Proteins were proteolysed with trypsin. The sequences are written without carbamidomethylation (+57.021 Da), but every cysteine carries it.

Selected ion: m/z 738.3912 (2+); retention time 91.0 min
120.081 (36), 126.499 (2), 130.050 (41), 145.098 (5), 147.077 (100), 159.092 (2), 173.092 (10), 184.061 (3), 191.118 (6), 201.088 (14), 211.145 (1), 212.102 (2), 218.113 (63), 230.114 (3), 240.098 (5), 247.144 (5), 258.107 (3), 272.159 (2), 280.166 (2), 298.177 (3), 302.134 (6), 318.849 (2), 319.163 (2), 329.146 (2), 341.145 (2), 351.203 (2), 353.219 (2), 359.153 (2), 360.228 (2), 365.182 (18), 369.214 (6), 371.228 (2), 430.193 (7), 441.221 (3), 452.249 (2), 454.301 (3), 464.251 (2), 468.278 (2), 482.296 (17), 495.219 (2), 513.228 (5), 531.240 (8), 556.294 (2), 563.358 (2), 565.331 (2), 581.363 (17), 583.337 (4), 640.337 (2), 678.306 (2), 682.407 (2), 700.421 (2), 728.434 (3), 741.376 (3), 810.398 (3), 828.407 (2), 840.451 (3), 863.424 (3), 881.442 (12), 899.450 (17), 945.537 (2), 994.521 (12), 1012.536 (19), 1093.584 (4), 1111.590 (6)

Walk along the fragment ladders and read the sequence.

The neutral mass of the precursor (m/z 738.3912, 2+) is 1474.768 Da.

Take water plus a proton (19.018) as the start and read the y series from the C-terminus:
y1 147.077: +128.059 = Q
y2 218.113: +71.036 = A
y3 365.182: +147.069 = F
y4 464.251: +99.069 = V
y? 945.537: +481.286 = residues not identified by this step
How far from the last y ion to MH+? 530.24 = residues not identified by this step

b-ion series, N-terminus onward, starting at 1.007 (a proton):
b2 173.092: +172.085 = perhaps A + T (order unknown)
b3 302.134: +129.042 = E
b4 430.193: +128.059 = Q
b5 531.240: +101.047 = T
b7 741.376: +210.136 = perhaps L/I + P (order unknown)
b8 828.407: +87.031 = S
b9 899.450: +71.043 = A
b10 1012.536: +113.086 = L/I
b11 1111.590: +99.054 = V
How far from the last b ion to MH+ minus water? 346.17 = residues not identified by this step

What the steps support is <172.085>EQT<210.136>SALVFAQ; they leave the rest open. L = Leu or Ile.

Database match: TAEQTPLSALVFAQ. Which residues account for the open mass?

TA accounts for the 172.085 gap (calc. 172.085).
PL accounts for the 210.136 gap (calc. 210.137).
The peptide's calculated mass is 1474.767 Da.

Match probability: 0.99
What each peak is: y1 at 147.077, y2 at 218.113, y3 at 365.182, y4 at 464.251, y9 at 945.537, b2 at 173.092, b3 at 302.134, b4 at 430.193, b5 at 531.240, b7 at 741.376, b8 at 828.407, b9 at 899.450, b10 at 1012.536, b11 at 1111.590, y1-17 at 130.050, y2-17 at 201.088, b5-18 at 513.228, b8-18 at 810.398, b9-18 at 881.442, b10-18 at 994.521, b11-18 at 1093.584, a2 at 145.098, internal PL at 211.145, internal QT-18 at 212.102, internal QT at 230.114, internal EQ-18 at 240.098, internal VF at 247.144, internal EQ at 258.107, internal LSA at 272.159, internal PLS-18 at 280.166, internal PLS at 298.177, internal AEQ at 329.146, internal EQT-18 at 341.145, internal EQT at 359.153, internal LVF at 360.228, internal PLSA at 369.214, internal SALV at 371.228, internal PLSAL at 482.296, internal PLSALV at 581.363, immonium F at 120.081